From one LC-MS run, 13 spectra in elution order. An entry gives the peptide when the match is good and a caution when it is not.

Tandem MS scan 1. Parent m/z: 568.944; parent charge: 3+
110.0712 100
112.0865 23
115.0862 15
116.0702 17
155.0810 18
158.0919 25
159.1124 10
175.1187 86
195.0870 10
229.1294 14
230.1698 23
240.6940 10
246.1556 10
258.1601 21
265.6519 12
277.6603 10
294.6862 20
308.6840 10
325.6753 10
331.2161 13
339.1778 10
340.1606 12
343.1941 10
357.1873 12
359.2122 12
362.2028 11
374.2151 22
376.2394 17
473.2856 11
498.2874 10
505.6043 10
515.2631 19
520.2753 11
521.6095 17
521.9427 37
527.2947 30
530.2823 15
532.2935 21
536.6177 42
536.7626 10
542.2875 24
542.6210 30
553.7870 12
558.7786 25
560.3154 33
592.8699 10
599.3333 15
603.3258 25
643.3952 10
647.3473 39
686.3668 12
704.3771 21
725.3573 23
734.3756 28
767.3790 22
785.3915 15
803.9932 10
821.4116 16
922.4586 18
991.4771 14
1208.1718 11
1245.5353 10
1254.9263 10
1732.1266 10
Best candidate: [TMT6plex]-ERTS[Phospho]TSSSSVQAR
How sure: confident
Peak assignments: immonium R-NH3 (112.0865) | y(1)-NH3 (158.0919) | y(1) (175.1187) | y(2)-NH3 (229.1294) | cleaved tag (230.1698) | y(2) (246.1556) | b(2)^2 (258.1601) | b(3)^2 (308.6840) | a(1) (331.2161) | b(4)-H3PO4^2 (343.1941) | y(3)-NH3 (357.1873) | b(1) (359.2122) | y(3) (374.2151) | y(4) (473.2856) | b(2)-NH3 (498.2874) | y(5) (560.3154) | b(3)-NH3 (599.3333) | y(6) (647.3473) | y(7) (734.3756) | y(8) (821.4116) | y(9) (922.4586) | y(10)-H3PO4 (991.4771)

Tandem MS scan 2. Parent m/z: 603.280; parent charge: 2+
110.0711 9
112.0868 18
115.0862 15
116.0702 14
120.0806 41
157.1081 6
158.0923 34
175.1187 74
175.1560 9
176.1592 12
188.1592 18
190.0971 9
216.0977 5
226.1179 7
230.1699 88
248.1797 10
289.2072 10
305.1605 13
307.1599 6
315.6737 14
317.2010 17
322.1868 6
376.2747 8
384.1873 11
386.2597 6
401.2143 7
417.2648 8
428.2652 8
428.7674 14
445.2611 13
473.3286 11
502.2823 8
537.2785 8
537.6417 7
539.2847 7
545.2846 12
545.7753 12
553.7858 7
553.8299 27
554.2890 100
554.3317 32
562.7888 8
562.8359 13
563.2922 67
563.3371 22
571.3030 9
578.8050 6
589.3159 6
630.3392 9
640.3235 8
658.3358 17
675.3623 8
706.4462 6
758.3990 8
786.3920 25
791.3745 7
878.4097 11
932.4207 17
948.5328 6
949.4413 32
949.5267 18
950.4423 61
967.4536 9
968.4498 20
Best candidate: [TMT6plex]-SQGS[Phospho]SQFR
How sure: leaning
Other contenders: [TMT6plex]-SQGSS[Phospho]QFR (doubtful)
Peak assignments (best match): immonium R-NH3 (112.0868) | immonium F (120.0806) | y(1)-H2O (157.1081) | y(1)-NH3 (158.0923) | y(1) (175.1187) | cleaved tag (230.1699) | a(1) (289.2072) | y(2)-NH3 (305.1605) | b(1) (317.2010) | y(2) (322.1868) | a(2) (417.2648) | b(2) (445.2611) | b(3) (502.2823) | y(4) (537.2785) | prec-H3PO4^2 (554.2890) | b(4)-H3PO4 (571.3030) | b(5)-H3PO4 (658.3358) | b(6)-H3PO4 (786.3920) | y(7)-H3PO4 (791.3745)

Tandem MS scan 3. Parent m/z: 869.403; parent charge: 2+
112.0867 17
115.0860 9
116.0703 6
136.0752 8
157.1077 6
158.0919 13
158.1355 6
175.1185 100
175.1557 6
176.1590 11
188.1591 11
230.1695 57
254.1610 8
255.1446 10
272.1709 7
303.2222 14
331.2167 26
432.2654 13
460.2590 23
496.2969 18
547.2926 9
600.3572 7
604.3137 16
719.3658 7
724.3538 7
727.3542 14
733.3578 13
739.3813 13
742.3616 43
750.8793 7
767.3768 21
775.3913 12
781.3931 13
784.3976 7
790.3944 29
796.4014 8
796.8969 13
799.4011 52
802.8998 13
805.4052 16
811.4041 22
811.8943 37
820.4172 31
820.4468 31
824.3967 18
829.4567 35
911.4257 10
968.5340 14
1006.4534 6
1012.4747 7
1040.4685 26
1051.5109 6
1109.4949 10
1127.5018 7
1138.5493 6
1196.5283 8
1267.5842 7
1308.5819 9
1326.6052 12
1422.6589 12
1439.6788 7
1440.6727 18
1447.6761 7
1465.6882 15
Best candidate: [TMT6plex]-TESGYGSESS[Phospho]LRR
How sure: fairly confident
Other contenders: [TMT6plex]-TESGYGSES[Phospho]SLRR (doubtful)
Peak assignments (best match): immonium R-NH3 (112.0867) | immonium Y (136.0752) | y(1)-H2O (157.1077) | y(1)-NH3 (158.0919) | y(1) (175.1185) | cleaved tag (230.1695) | a(1) (303.2222) | b(1) (331.2167) | a(2) (432.2654) | b(2) (460.2590) | b(3) (547.2926) | y(5)-H3PO4 (600.3572) | b(4) (604.3137) | b(12)-H3PO4^2 (733.3578) | a(5) (739.3813) | b(5) (767.3768) | a(6) (796.4014) | prec-H3PO4^2 (820.4172) | b(6) (824.3967) | b(7) (911.4257) | a(8) (1012.4747) | b(8) (1040.4685) | b(9)-H2O (1109.4949) | b(9) (1127.5018) | b(10)-H3PO4 (1196.5283)

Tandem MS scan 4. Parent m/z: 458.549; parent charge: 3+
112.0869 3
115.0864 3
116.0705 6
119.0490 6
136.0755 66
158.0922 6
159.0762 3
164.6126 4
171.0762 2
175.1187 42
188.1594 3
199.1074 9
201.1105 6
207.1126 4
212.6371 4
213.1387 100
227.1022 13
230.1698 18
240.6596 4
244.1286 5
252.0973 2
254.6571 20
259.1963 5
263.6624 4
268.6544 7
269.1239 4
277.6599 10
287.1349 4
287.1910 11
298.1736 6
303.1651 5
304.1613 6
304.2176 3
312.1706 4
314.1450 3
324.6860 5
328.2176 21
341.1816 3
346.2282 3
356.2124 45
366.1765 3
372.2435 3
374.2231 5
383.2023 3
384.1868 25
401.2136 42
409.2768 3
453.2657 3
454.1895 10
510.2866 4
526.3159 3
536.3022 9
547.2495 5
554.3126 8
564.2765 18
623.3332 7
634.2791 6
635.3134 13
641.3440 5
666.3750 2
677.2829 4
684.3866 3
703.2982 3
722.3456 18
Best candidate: [TMT6plex]-GS[Phospho]PTSAYPER
How sure: confident
Peak assignments: immonium R-NH3 (112.0869) | immonium Y (136.0755) | y(1)-NH3 (158.0922) | internal-SA (159.0762) | y(1) (175.1187) | internal-PT (199.1074) | y(3)^2 (201.1105) | internal-PE (227.1022) | cleaved tag (230.1698) | a(1) (259.1963) | y(2)-NH3 (287.1349) | b(1) (287.1910) | y(2) (304.1613) | b(2)-H3PO4 (356.2124) | y(3)-H2O (383.2023) | y(3)-NH3 (384.1868) | y(3) (401.2136) | b(3)-H3PO4 (453.2657) | b(2) (454.1895) | y(4)-NH3 (547.2495) | b(4)-H3PO4 (554.3126) | y(4) (564.2765) | b(4)-H2O (634.2791) | y(5) (635.3134) | b(5)-H3PO4 (641.3440) | y(6) (722.3456)

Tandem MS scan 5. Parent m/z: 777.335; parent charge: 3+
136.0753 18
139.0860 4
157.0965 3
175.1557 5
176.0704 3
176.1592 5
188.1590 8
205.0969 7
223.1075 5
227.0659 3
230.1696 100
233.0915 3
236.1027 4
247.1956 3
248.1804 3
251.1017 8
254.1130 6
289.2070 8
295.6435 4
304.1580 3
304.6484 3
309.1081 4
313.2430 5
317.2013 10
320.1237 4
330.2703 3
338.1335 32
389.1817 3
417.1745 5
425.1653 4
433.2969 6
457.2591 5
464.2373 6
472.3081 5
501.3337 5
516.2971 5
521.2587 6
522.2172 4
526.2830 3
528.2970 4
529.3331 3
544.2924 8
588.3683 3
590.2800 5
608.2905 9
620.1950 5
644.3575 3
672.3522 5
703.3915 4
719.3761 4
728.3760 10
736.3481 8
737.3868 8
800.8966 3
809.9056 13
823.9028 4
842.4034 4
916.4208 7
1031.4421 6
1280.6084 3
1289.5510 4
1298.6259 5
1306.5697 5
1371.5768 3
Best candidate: [TMT6plex]-SM[Oxidation]GSQEDDSGNK[TMT6plex]PSS[Phospho]YS
How sure: tentative
Other contenders: [TMT6plex]-SM[Oxidation]GSQEDDSGNK[TMT6plex]PS[Phospho]SYS (doubtful); [TMT6plex]-SM[Oxidation]GSQEDDSGNK[TMT6plex]PSSYS[Phospho] (doubtful)
Peak assignments (best match): immonium Y (136.0753) | cleaved tag (230.1696) | y(2)-H2O (251.1017) | a(1) (289.2070) | b(1) (317.2013) | y(3)-H3PO4 (338.1335) | y(4)-H3PO4 (425.1653) | b(3)-CH4SO (457.2591) | b(2) (464.2373) | b(3) (521.2587) | y(5)-H3PO4 (522.2172) | b(4)-CH4SO (544.2924) | b(4)-H2O (590.2800) | b(4) (608.2905) | y(5) (620.1950) | b(5)-CH4SO (672.3522) | b(5) (736.3481) | b(7)-CH4SO (916.4208) | b(15)^2 (1031.4421)

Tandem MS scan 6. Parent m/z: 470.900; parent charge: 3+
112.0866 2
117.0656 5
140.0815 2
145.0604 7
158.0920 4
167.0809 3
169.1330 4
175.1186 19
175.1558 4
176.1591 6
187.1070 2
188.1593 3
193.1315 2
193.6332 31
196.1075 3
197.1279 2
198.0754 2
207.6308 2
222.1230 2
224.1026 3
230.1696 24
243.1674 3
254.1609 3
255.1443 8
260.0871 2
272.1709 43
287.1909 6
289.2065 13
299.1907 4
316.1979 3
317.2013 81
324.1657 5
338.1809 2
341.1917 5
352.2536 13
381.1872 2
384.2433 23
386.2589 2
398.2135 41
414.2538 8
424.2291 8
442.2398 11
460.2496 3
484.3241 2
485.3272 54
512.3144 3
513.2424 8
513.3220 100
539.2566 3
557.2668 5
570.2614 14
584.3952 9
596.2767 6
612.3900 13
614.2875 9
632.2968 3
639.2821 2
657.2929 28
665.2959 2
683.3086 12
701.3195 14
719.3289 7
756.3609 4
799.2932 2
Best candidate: [TMT6plex]-SPVVSGDTS[Phospho]PR
How sure: fairly confident
Other contenders: [TMT6plex]-SPVVS[Phospho]GDTSPR (doubtful)
Peak assignments (best match): immonium R-NH3 (112.0866) | internal-SG-CO (117.0656) | internal-SG (145.0604) | y(1)-NH3 (158.0920) | internal-PV-CO (169.1330) | y(1) (175.1186) | internal-VS (187.1070) | internal-PV (197.1279) | cleaved tag (230.1696) | y(2)-H2O (254.1609) | y(2)-NH3 (255.1443) | internal-SGD (260.0871) | y(2) (272.1709) | a(1) (289.2065) | b(1) (317.2013) | y(3)-H3PO4 (341.1917) | a(2) (386.2589) | b(2) (414.2538) | y(4)-H3PO4 (442.2398) | a(3) (485.3272) | b(3) (513.3220) | y(5)-H3PO4 (557.2668) | a(4) (584.3952) | b(4) (612.3900) | y(6)-H3PO4 (614.2875) | y(7)-H3PO4 (701.3195) | y(7) (799.2932)

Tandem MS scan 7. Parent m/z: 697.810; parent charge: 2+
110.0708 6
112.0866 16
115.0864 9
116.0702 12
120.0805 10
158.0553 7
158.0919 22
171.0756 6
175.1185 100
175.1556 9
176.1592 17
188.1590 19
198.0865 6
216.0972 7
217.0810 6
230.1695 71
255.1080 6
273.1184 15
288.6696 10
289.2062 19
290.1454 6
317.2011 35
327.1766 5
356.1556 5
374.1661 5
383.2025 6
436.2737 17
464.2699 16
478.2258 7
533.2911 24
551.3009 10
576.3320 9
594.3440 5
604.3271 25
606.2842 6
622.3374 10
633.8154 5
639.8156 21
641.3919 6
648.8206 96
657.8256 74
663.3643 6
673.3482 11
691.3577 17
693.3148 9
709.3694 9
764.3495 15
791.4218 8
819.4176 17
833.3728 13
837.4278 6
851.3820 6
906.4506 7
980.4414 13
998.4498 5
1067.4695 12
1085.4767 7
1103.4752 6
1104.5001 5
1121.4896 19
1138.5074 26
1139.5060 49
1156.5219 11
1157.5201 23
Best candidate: [TMT6plex]-SFS[Phospho]ASQSTDR
How sure: tentative
Other contenders: [TMT6plex]-SFSAS[Phospho]QSTDR (tentative)
Peak assignments (best match): immonium R-NH3 (112.0866) | immonium F (120.0805) | y(1)-NH3 (158.0919) | y(1) (175.1185) | internal-SQ-H2O (198.0865) | internal-SQ (216.0972) | internal-TD (217.0810) | cleaved tag (230.1695) | y(2)-NH3 (273.1184) | a(1) (289.2062) | y(2) (290.1454) | b(1) (317.2011) | y(3)-NH3 (374.1661) | a(2) (436.2737) | b(2) (464.2699) | y(4) (478.2258) | b(3)-H3PO4 (533.2911) | b(4)-H3PO4 (604.3271) | y(5) (606.2842) | prec-H3PO4^2 (648.8206) | b(5)-H3PO4 (691.3577) | y(6) (693.3148) | y(7) (764.3495) | b(6)-H3PO4 (819.4176) | y(8)-H3PO4 (833.3728) | b(7)-H3PO4 (906.4506) | y(9)-H3PO4 (980.4414)

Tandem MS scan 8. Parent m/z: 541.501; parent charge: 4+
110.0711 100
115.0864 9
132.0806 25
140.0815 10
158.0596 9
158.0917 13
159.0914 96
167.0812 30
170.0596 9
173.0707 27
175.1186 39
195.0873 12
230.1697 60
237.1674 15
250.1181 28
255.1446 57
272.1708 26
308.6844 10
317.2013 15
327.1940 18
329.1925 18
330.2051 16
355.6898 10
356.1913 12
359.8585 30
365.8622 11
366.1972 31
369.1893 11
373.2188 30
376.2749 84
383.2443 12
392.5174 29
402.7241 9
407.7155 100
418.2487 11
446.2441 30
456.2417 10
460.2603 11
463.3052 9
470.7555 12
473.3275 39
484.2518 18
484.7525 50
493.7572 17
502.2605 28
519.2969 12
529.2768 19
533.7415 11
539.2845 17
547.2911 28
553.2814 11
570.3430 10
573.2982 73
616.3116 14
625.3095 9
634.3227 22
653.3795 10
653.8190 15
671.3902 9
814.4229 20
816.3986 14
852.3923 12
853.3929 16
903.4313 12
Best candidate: [TMT6plex]-TERDT[Phospho]PGHGSGWAETPR
How sure: confident
Peak assignments: immonium H (110.0711) | y(1)-NH3 (158.0917) | immonium W (159.0914) | y(1) (175.1186) | internal-GH (195.0873) | cleaved tag (230.1697) | y(2)-NH3 (255.1446) | y(2) (272.1708) | b(3)^2 (308.6844) | y(3)-NH3 (356.1913) | b(4)^2 (366.1972) | y(3) (373.2188) | b(5)-H3PO4^2 (407.7155) | b(6)-H3PO4^2 (456.2417) | b(2) (460.2603) | y(4)-H2O (484.2518) | b(7)-H3PO4^2 (484.7525) | y(4) (502.2605) | b(7)^2 (533.7415) | b(8)-H3PO4^2 (553.2814) | y(5) (573.2982) | b(10)-H3PO4^2 (625.3095) | b(11)-H3PO4^2 (653.8190) | b(5)-H3PO4 (814.4229) | y(7) (816.3986) | y(8) (903.4313)

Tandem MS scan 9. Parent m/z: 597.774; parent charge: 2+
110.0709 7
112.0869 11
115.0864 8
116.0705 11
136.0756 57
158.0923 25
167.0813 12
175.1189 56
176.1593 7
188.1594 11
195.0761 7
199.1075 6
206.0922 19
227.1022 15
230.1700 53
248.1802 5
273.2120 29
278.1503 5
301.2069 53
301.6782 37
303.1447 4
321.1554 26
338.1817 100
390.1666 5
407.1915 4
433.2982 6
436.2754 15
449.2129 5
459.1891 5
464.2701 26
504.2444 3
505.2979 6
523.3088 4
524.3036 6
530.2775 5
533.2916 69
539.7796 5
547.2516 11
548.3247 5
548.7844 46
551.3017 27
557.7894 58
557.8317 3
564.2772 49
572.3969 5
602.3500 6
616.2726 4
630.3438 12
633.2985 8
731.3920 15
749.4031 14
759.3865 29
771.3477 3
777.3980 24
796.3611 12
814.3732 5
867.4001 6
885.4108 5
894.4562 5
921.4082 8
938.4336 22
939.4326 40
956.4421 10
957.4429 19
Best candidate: [TMT6plex]-AYS[Phospho]PEYR
How sure: confident
Peak assignments: immonium R-NH3 (112.0869) | immonium Y (136.0756) | y(1)-NH3 (158.0923) | y(1) (175.1189) | internal-PE-CO (199.1075) | internal-PE (227.1022) | cleaved tag (230.1700) | a(1) (273.2120) | b(1) (301.2069) | y(2)-NH3 (321.1554) | y(2) (338.1817) | internal-PEY (390.1666) | a(2) (436.2754) | y(3)-H2O (449.2129) | b(2) (464.2701) | b(3)-H3PO4 (533.2916) | y(4)-NH3 (547.2516) | prec-H3PO4^2 (548.7844) | y(4) (564.2772) | b(4)-H3PO4 (630.3438) | y(5)-H3PO4 (633.2985) | b(5)-H3PO4 (759.3865) | y(6)-H3PO4 (796.3611)

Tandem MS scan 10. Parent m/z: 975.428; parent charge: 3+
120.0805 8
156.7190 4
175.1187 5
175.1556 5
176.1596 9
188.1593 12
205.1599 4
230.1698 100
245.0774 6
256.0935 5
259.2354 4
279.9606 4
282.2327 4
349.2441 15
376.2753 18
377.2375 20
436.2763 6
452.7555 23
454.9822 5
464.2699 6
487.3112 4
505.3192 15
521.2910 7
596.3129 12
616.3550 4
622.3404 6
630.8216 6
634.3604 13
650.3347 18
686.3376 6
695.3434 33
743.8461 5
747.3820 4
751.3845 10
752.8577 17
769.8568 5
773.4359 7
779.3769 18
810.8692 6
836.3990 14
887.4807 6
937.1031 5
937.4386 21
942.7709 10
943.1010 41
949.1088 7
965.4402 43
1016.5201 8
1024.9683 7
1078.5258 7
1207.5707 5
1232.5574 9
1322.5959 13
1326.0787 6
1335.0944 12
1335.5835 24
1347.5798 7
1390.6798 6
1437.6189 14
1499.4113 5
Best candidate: [TMT6plex]-FSGEEGEIEDDES[Phospho]GTENREEK[TMT6plex]
How sure: fairly confident
Peak assignments: immonium F (120.0805) | cleaved tag (230.1698) | internal-ED (245.0774) | a(1) (349.2441) | y(1) (376.2753) | b(1) (377.2375) | a(2) (436.2763) | y(5)^2 (452.7555) | b(2) (464.2699) | y(2)-H2O (487.3112) | y(2) (505.3192) | b(3) (521.2910) | y(8)^2 (596.3129) | y(3)-H2O (616.3550) | a(4) (622.3404) | y(9)-H3PO4^2 (630.8216) | y(3) (634.3604) | b(4) (650.3347) | y(10)-H3PO4^2 (695.3434) | a(5) (751.3845) | y(11)-H3PO4^2 (752.8577) | y(4)-NH3 (773.4359) | b(5) (779.3769) | b(6) (836.3990) | y(5)-NH3 (887.4807) | prec-H3PO4^3 (942.7709) | b(7) (965.4402) | y(6)-NH3 (1016.5201) | b(8) (1078.5258) | b(9) (1207.5707) | b(10) (1322.5959) | b(11) (1437.6189)

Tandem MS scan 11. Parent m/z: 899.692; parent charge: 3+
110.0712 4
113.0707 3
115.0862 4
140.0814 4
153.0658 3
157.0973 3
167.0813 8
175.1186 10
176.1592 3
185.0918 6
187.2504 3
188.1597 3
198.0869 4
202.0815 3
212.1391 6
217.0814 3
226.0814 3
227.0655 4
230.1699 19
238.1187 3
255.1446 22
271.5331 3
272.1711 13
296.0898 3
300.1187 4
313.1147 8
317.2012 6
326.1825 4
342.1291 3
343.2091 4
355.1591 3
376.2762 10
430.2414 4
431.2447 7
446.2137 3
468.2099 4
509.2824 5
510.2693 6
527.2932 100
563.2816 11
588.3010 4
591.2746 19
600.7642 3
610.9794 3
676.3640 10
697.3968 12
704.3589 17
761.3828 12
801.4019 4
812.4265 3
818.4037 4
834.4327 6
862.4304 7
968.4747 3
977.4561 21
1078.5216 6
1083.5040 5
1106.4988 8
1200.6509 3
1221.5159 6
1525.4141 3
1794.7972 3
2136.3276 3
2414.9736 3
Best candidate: [TMT6plex]-SNC[Carbamidomethyl]LGTDEDS[Phospho]QDS[Phospho]SDGIPSAPR
How sure: tentative
Other contenders: [TMT6plex]-SNC[Carbamidomethyl]LGTDEDS[Phospho]QDSS[Phospho]DGIPSAPR (tentative)
Peak assignments (best match): internal-PS-CO (157.0973) | internal-PS-H2O (167.0813) | y(1) (175.1186) | internal-PS (185.0918) | internal-TD (217.0814) | cleaved tag (230.1699) | y(2)-NH3 (255.1446) | y(2) (272.1711) | b(1) (317.2012) | y(3)-NH3 (326.1825) | y(3) (343.2091) | y(4) (430.2414) | b(2) (431.2447) | y(5)-H2O (509.2824) | y(5)-NH3 (510.2693) | y(5) (527.2932) | a(3) (563.2816) | b(3) (591.2746) | a(4) (676.3640) | y(7) (697.3968) | b(4) (704.3589) | b(5) (761.3828) | y(8) (812.4265) | a(6) (834.4327) | b(6) (862.4304) | y(10)-H3PO4 (968.4747) | b(7) (977.4561) | y(11)-H3PO4 (1083.5040) | b(8) (1106.4988) | b(9) (1221.5159)

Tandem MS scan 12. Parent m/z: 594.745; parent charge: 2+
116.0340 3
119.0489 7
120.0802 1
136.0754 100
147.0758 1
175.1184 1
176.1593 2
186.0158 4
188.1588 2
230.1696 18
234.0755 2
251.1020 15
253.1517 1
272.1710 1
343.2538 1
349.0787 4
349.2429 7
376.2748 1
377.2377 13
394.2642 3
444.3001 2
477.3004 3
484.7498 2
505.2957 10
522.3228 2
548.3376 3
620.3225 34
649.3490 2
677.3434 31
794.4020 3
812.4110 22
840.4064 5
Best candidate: [TMT6plex]-FQDGYYS[Phospho]
How sure: confident
Peak assignments: immonium F (120.0802) | immonium Y (136.0754) | y(1) (186.0158) | cleaved tag (230.1696) | y(2)-H3PO4 (251.1020) | y(2) (349.0787) | a(1) (349.2429) | b(1) (377.2377) | a(2) (477.3004) | b(2) (505.2957) | b(3) (620.3225) | a(4) (649.3490) | b(4) (677.3434) | a(5) (812.4110) | b(5) (840.4064)

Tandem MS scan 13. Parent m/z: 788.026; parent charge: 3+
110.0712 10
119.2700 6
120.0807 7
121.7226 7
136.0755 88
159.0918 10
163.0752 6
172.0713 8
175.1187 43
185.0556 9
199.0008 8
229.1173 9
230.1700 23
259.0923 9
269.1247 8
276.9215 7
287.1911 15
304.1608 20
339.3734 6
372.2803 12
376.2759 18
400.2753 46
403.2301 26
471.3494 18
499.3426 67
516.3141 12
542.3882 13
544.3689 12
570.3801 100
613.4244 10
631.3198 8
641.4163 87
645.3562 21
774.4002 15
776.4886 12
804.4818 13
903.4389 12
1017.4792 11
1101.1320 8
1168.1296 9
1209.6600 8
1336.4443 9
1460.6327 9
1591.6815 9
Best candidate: [TMT6plex]-GLVAAYSGDS[Phospho]DNEEELVER
How sure: tentative
Other contenders: [TMT6plex]-GLVAAYS[Phospho]GDSDNEEELVER (tentative)
Peak assignments (best match): immonium Y (136.0755) | y(1) (175.1187) | internal-VE (229.1173) | cleaved tag (230.1700) | internal-EE (259.0923) | b(1) (287.1911) | y(2) (304.1608) | a(2) (372.2803) | b(2) (400.2753) | y(3) (403.2301) | a(3) (471.3494) | b(3) (499.3426) | y(4) (516.3141) | a(4) (542.3882) | b(4) (570.3801) | a(5) (613.4244) | b(5) (641.4163) | y(5) (645.3562) | y(6) (774.4002) | a(6) (776.4886) | b(6) (804.4818) | y(7) (903.4389) | y(8) (1017.4792)

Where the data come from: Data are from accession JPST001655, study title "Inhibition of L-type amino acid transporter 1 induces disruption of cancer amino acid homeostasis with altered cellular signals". Species: Homo sapiens. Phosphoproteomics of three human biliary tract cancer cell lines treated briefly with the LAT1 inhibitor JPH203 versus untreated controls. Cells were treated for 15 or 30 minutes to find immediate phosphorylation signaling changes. Conditions of this sample: material: biliary tract cancer cells; strain: KKU-100; time: 30 min; extract: Fe(III)-IMAC phosphopeptide enrichment. The digestion used trypsin. Instrument = Q Exactive.